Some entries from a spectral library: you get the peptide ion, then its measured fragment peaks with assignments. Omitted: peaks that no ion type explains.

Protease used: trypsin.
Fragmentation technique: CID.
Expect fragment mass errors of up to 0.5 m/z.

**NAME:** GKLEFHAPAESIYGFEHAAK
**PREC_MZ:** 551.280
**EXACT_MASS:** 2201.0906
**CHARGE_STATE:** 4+
# Peak m/z,RelativeIntensity,ion
923.52,140,y8 M+1
922.50,291,y8
824.46,68,b15++
784.48,75,b7 M+1
783.47,159,b7
760.46,263,y7 M+1
759.39,548,y7
751.19,142,b14++
745.80,155,y14++
741.51,58,y7-H2O
722.64,87,b13++
710.62,1000,y13++
703.45,89,y6 M+1
702.49,171,y6
686.33,89,b19+++
673.24,655,y18+++
641.06,566,b12++
632.03,379,b12-H2O++
626.73,160,y11++
592.55,266,y16+++
584.51,542,b11++
576.45,102,b5 M+1
575.47,359,b5
555.35,60,y5
474.19,602,y13+++
461.98,475,y8++
426.40,99,y4
392.44,251,b7++
380.47,144,y7++
356.87,298,b6++
186.15,51,b2
Match probability: 0.99

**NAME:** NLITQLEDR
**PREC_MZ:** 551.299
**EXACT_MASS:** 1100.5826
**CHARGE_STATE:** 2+
# Peak m/z,RelativeIntensity,ion
875.50,180,y7 M+1
874.50,605,y7
856.50,35,y7-H2O
812.52,23,b7
762.42,216,y6 M+1
761.43,1000,y6
743.44,24,y6-H2O
683.47,35,b6
666.42,22,b6-NH3
661.35,29,y5 M+1
660.40,163,y5
643.46,24,y5-NH3
420.37,24,y3 M+1
419.28,92,y3
341.30,307,b3
323.32,35,b3-H2O
290.23,67,y2
228.17,129,b2
200.15,138,a2
Match probability: 0.99

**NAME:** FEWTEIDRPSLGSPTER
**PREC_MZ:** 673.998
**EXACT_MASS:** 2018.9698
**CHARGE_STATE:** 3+
# Peak m/z,RelativeIntensity,ion
1077.49,21,b8
944.60,23,y9 M+1
943.45,55,y9
937.20,70,y16++
872.72,1000,y15++
863.68,121,y15-H2O++
806.41,23,b6
779.67,462,y14++
760.50,21,y7 M+1
759.52,36,y7
729.08,310,y13++
716.59,20,b12++
688.07,27,b11++
550.42,151,y10++
539.22,22,b8++
502.28,43,y4
472.43,25,y9++
463.23,33,b3
277.16,51,b2
249.13,44,a2
Match probability: 0.99